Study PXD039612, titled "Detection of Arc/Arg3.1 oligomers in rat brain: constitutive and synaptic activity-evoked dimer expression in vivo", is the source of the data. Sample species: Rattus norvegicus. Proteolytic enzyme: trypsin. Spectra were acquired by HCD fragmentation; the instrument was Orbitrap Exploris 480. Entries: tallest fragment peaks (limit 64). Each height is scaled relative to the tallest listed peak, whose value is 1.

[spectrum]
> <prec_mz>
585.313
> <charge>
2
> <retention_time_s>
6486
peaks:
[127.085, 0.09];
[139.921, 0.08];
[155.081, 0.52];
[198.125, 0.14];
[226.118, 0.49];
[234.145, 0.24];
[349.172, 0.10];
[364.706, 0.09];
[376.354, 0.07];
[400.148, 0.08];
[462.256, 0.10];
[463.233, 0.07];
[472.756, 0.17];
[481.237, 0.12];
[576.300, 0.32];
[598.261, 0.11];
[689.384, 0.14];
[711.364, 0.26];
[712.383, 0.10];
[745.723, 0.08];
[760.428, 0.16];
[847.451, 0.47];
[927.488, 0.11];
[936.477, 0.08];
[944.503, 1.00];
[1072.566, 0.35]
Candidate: PGAPSAINLDSK
Confidence: 0.99
Matched intensity: 84%
From protein: Regulator of G-protein signaling 7 (Rgs7, P49803)
Taxon: Rattus norvegicus
Order taken from the database: S11-K12
Fragment annotation: 234.145 y2 +SK, 349.172 y3 +D, 462.256 y4 +L, 576.300 y5 +N, 689.384 y6 +I, 760.428 y7 +A, 847.451 y8 +S, 944.503 y9 +P, 472.756 y9(2+), 1072.566 y11 +GA, 155.081 b2 +PG, 226.118 b3 +A, 481.237 b6 +PSA, 936.477 b10, 927.488 y9-NH3, 463.233 b6-H2O, 127.085 a2, 198.125 a3